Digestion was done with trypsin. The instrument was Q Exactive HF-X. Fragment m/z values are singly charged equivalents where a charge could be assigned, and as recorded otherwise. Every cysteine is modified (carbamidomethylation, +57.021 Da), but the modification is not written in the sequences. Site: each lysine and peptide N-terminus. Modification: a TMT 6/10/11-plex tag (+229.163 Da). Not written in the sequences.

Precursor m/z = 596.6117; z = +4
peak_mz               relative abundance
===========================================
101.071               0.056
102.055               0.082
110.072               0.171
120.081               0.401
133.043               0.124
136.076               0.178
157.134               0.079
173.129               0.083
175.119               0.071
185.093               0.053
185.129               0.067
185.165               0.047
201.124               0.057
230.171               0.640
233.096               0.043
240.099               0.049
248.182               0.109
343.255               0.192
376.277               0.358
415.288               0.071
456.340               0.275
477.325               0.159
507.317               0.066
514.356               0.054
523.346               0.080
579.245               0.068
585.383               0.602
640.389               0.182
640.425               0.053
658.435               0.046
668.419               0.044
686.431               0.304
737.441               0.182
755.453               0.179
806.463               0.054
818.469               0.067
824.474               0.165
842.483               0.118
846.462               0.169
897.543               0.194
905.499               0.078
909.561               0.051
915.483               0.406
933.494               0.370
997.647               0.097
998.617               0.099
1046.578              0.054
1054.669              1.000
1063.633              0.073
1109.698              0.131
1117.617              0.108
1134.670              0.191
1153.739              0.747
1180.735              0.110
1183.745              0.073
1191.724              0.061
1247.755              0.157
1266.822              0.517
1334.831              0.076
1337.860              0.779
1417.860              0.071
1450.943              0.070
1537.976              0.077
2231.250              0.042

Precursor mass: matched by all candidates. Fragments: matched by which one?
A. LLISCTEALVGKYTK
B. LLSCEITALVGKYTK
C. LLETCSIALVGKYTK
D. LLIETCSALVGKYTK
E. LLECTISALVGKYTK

C: LLETCSIALVGKYTK. Match counts for b and y ions: 12 for A, 12 for B, 18 for C, 12 for D and 15 for E.

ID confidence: almost certain
Labelled peaks: 102.055 is imm. E | 133.043 is imm. C(cam) | 136.076 is imm. Y | 157.134 is IA-CO internal | 173.129 is SI-CO internal | 185.129 is IA internal | 201.124 is SI internal | 230.171 is intact tag | 343.255 is b1 | 376.277 is y1 | 415.288 is GK internal | 456.340 is b2 | 477.325 is y2 | 514.356 is VGK internal | 585.383 is b3 | 640.389 is y3 | 658.435 is a4 | 668.419 is b4-H2O | 686.431 is b4 | 818.469 is a5 | 846.462 is b5 | 905.499 is a6 | 915.483 is b6-H2O | 933.494 is b6 | 997.647 is y4 | 1046.578 is b7 | 1054.669 is y5 | 1117.617 is b8 | 1153.739 is y6 | 1266.822 is y7 | 1337.860 is y8 | 1450.943 is y9 | 1537.976 is y10